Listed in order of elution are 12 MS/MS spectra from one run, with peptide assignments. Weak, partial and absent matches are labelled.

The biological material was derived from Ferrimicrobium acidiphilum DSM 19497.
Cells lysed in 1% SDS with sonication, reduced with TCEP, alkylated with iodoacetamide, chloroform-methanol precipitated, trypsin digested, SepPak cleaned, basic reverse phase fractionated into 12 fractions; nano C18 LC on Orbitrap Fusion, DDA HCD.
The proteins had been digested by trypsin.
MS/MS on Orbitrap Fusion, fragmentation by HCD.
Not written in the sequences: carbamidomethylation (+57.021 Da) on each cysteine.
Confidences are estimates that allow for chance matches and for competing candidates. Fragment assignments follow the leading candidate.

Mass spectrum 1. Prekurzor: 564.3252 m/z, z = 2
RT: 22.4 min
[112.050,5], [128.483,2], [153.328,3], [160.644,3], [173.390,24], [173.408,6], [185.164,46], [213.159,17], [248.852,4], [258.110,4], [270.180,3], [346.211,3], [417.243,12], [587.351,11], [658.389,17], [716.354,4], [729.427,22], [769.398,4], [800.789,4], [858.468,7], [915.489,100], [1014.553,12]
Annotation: 346.211 [y3 +QAK], 417.243 [y4 +A], 587.351 [y6 +GI], 658.389 [y7 +A], 729.427 [y8 +A], 858.468 [y9 +E], 915.489 [y10 +G], 1014.553 [y11 +V], 213.159 [b2 +IV], 270.180 [b3 +G], 185.164 [a2], 258.110 [int. GEA]
Top hit: IVGEAAGIAQAK
Match probability: 99%
From protein: Transcriptional regulatory protein DegU (degU, A0A0D8FQ61) | Species: Ferrimicrobium acidiphilum

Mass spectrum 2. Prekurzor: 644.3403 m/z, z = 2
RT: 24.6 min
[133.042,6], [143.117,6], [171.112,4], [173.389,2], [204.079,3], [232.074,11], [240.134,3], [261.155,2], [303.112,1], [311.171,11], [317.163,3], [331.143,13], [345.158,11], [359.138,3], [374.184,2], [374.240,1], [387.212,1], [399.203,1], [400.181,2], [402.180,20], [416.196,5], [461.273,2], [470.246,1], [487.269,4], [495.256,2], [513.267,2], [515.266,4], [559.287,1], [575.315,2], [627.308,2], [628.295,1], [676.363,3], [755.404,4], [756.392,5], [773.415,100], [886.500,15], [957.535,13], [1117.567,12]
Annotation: 261.155 [y2 +NK], 374.240 [y3 +L], 461.273 [y4 +S], 575.315 [y5 +N], 676.363 [y6 +T], 773.415 [y7 +P], 387.212 [y7²⁺], 886.500 [y8 +I], 957.535 [y9 +A], 1117.567 [y10 +C], 559.287 [y10²⁺], 171.112 [b2 +AV], 331.143 [b3 +C], 402.180 [b4 +A], 515.266 [b5 +I], 755.404 [y7-H2O], 756.392 [y7-NH3], 143.117 [a2], 374.184 [a4], 487.269 [a5], 204.079 [int. CA-CO], 232.074 [int. CA], 345.158 [int. CAI], 400.181 [int. PTNS], 513.267 [int. PTNSL], 627.308 [int. PTNSLN], 133.042 [immonium C(cam)]
Top hit: AVCAIPTNSLNK
Match probability: 99%
From protein: DUF262 domain-containing protein (FEAC_28740, A0A0D8FQI6) | Species: Ferrimicrobium acidiphilum

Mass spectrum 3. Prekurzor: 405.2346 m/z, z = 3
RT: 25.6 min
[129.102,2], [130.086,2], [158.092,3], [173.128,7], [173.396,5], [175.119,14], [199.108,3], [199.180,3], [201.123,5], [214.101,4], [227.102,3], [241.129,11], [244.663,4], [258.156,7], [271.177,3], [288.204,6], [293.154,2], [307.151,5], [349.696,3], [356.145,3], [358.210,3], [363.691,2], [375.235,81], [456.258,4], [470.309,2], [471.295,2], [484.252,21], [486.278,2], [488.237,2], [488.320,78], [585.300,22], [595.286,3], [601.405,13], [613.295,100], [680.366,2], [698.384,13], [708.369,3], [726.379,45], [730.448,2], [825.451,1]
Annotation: 175.119 [y1 +R], 288.204 [y2 +I], 375.235 [y3 +S], 488.320 [y4 +I], 244.663 [y4²⁺], 601.405 [y5 +I], 730.448 [y6 +E], 258.156 [b2 +TR], 484.252 [b4 +PE], 613.295 [b5 +E], 307.151 [b5²⁺], 726.379 [b6 +I], 363.691 [b6²⁺], 158.092 [y1-NH3], 271.177 [y2-NH3], 358.210 [y3-NH3], 470.309 [y4-H2O], 471.295 [y4-NH3], 241.129 [b2-NH3], 595.286 [b5-H2O], 708.369 [b6-H2O], 456.258 [a4], 585.300 [a5], 698.384 [a6], 173.128 [int. IS-CO], 199.108 [int. PE-CO], 201.123 [int. IS], 227.102 [int. PE], 356.145 [int. PEE]
Top hit: TRPEEIISIR
Match probability: 99%
From protein: Tyrosine-protein phosphatase (iphP1, A0A0D8FT30) | Species: Ferrimicrobium acidiphilum

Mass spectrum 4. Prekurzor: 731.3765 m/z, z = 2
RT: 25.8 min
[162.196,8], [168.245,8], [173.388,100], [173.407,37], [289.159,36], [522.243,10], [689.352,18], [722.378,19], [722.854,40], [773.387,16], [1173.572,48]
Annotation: 289.159 [y3 +GGR], 689.352 [y7], 773.387 [b6], 1173.572 [b10], 722.378 [parent-H2O²⁺], 722.854 [parent-NH3²⁺]
Top hit: RLPYQDLATDGGR
Match probability: 60%

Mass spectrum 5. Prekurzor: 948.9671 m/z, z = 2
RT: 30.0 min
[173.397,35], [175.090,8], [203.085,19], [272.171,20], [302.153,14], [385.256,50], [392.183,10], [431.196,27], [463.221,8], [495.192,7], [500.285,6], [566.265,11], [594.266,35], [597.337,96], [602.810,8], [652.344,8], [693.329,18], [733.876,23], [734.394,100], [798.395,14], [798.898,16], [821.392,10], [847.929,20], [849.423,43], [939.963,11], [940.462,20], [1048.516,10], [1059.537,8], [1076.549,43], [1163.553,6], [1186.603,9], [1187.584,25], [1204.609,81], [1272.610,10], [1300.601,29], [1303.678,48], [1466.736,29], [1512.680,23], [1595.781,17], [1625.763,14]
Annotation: 272.171 [y2 +PR], 385.256 [y3 +L], 500.285 [y4 +D], 597.337 [y5 +P], 734.394 [y6 +H], 849.423 [y7 +D], 1076.549 [y9 +QV], 1204.609 [y10 +Q], 602.810 [y10²⁺], 1303.678 [y11 +V], 652.344 [y11²⁺], 1466.736 [y12 +Y], 733.876 [y12²⁺], 1595.781 [y13 +E], 798.395 [y13²⁺], 847.929 [y14²⁺ +V], 203.085 [b2 +AM], 302.153 [b3 +V], 431.196 [b4 +E], 594.266 [b5 +Y], 693.329 [b6 +V], 821.392 [b7 +Q], 1048.516 [b9 +QV], 1163.553 [b10 +D], 1300.601 [b11 +H], 1512.680 [b13 +PD], 1625.763 [b14 +L], 1186.603 [y10-H2O], 1187.584 [y10-NH3], 175.090 [a2], 566.265 [a5], 1272.610 [a11], 939.963 [parent-H2O²⁺], 940.462 [parent-NH3²⁺], 392.183 [int. VEY], 798.898 [y13²⁺+i]
Top hit: AMVEYVQQVDHPDLPR
Match probability: 99%
From protein: Succinate dehydrogenase flavoprotein subunit (sdhA, A0A0D8FVX5) | Species: Ferrimicrobium acidiphilum

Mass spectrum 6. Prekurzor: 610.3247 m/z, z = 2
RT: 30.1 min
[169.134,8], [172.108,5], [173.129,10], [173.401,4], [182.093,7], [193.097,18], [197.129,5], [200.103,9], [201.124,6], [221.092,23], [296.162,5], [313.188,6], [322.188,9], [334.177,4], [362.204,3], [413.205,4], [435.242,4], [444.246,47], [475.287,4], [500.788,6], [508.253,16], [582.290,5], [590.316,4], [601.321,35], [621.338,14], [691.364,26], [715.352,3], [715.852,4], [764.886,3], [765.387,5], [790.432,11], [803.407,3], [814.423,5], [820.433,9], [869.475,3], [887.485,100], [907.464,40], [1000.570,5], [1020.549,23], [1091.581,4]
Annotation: 322.188 [y2 +FR], 508.253 [y4 +GE], 621.338 [y5 +I], 820.433 [y7 +QA], 907.464 [y8 +S], 1020.549 [y9 +I], 1091.581 [y10 +A], 200.103 [b2 +QA], 313.188 [b3 +I], 803.407 [y7-NH3], 182.093 [b2-H2O], 296.162 [b3-NH3], 582.290 [b6-NH3], 172.108 [a2], 601.321 [parent-H2O²⁺]
Top hit: QAISQAIGEFR
Match probability: 99%
From protein: RNA polymerase sigma factor SigB (sigB, A0A0D8FSN5) | Species: Ferrimicrobium acidiphilum

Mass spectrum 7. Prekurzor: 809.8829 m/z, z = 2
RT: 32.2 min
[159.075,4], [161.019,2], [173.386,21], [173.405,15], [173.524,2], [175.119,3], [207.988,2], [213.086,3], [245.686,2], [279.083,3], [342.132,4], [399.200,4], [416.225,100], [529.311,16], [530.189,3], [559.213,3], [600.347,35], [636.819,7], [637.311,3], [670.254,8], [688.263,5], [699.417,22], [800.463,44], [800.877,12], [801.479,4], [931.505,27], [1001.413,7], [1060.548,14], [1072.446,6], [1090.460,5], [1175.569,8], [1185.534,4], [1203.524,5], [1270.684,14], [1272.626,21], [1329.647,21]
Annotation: 175.119 [y1 +R], 416.225 [y4 +PGS], 529.311 [y5 +I], 600.347 [y6 +A], 699.417 [y7 +V], 800.463 [y8 +T], 931.505 [y9 +M], 1060.548 [y10 +E], 1175.569 [y11 +D], 1272.626 [y12 +P], 636.819 [y12²⁺], 1329.647 [y13 +G], 159.075 [b2 +TG], 559.213 [b6], 688.263 [b7 +E], 1090.460 [b11], 1203.524 [b12 +I], 399.200 [y4-NH3], 670.254 [b7-H2O], 1001.413 [b10-H2O], 1072.446 [b11-H2O], 1185.534 [b12-H2O], 800.877 [parent-H2O²⁺], 213.086 [int. PD], 342.132 [int. PDE]
Top hit: TGMGPDEMTVAIPGSR
Match probability: 99%
From protein: Uncharacterized protein (FEAC_17130, A0A0D8FTN6) | Species: Ferrimicrobium acidiphilum

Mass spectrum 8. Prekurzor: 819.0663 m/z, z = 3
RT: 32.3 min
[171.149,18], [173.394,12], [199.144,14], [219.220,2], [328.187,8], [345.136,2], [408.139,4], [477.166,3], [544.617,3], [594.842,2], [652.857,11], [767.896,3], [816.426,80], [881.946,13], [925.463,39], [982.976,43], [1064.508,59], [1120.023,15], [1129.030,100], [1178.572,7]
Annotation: 652.857 [y11²⁺], 767.896 [y13²⁺ +TE], 816.426 [y14²⁺ +P], 881.946 [y15²⁺ +M], 925.463 [y16²⁺ +S], 982.976 [y17²⁺ +D], 1064.508 [y18²⁺ +Y], 1129.030 [y19²⁺ +E], 1178.572 [y20²⁺ +V], 199.144 [b2 +VV], 328.187 [b3 +E], 1120.023 [y19-H2O²⁺], 171.149 [a2], 408.139 [int. EYD]
Top hit: VVEYDSMPTEPDRVDVIYATR
Match probability: 90%
From protein: Aspartate carbamoyltransferase (pyrB, A0A0D8FSD5) | Species: Ferrimicrobium acidiphilum

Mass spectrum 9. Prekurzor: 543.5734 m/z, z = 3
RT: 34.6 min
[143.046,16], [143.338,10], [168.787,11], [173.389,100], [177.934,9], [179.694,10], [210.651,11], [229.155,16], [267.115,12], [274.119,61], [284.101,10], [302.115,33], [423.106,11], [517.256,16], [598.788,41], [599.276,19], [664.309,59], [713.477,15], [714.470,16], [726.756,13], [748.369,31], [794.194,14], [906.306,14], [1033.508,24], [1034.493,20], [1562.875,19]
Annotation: 748.369 [y6], 1033.508 [y9 +DAV], 517.256 [y9²⁺], 598.788 [y10²⁺ +Y], 664.309 [y11²⁺ +M], 302.115 [b2 +DW], 229.155 [y2-NH3], 274.119 [a2]
Top hit: DWMYDAVHDSYVK
Match probability: 90%
From protein: Aerobic cobaltochelatase subunit CobN (cobN, A0A0D8FQX3) | Species: Ferrimicrobium acidiphilum

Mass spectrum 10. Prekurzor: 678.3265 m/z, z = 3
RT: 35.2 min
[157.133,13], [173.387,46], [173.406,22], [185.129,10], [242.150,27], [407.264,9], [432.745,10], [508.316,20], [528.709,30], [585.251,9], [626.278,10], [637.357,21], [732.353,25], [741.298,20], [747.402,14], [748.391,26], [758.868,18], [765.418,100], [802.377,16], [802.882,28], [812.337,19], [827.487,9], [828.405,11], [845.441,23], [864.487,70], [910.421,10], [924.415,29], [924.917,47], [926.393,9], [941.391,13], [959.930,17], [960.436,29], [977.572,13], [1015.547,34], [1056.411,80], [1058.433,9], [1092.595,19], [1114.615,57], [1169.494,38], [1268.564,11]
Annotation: 407.264 [y3 +FLK], 508.316 [y4 +T], 637.357 [y5 +E], 765.418 [y6 +Q], 864.487 [y7 +V], 432.745 [y7²⁺], 977.572 [y8 +L], 1092.595 [y9 +D], 626.278 [b6], 741.298 [b7 +D], 812.337 [b8 +A], 941.391 [b9 +E], 1056.411 [b10 +D], 528.709 [b10²⁺], 1169.494 [b11 +L], 585.251 [b11²⁺], 1268.564 [b12 +V], 747.402 [y6-H2O], 748.391 [y6-NH3]
Top hit: MTHNAADAEDLVQETFLK
Match probability: 99%
From protein: RNA polymerase sigma factor (sigR, A0A0D8FUK9) | Species: Ferrimicrobium acidiphilum

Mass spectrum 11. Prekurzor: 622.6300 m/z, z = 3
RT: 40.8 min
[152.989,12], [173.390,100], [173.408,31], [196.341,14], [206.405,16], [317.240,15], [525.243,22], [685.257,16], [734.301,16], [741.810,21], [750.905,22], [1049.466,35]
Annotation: 734.301 [y5], 1049.466 [y8 +PFA], 525.243 [y8²⁺]
Top hit: SM[+15.9949]VAEVIAPFADEWER
Match probability: 60%

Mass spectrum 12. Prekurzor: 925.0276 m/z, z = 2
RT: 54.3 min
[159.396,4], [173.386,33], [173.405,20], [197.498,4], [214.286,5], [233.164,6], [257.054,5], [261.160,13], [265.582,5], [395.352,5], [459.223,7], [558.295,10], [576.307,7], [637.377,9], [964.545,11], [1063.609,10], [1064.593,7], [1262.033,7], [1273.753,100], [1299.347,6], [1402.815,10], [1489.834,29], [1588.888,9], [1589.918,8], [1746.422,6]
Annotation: 964.545 [y8], 1063.609 [y9 +V], 1273.753 [y11 +PI], 637.377 [y11²⁺], 1402.815 [y12 +E], 1489.834 [y13 +S], 1588.888 [y14 +V], 261.160 [b2 +IF], 576.307 [b5 +VSE], 558.295 [b5-H2O], 233.164 [a2]
Top hit: IFVSEPIVEYLVALTR
Match probability: 90%
From protein: ATPase family associated with various cellular activities (AAA) (FEAC_03280, A0A0D8FXS8) | Species: Ferrimicrobium acidiphilum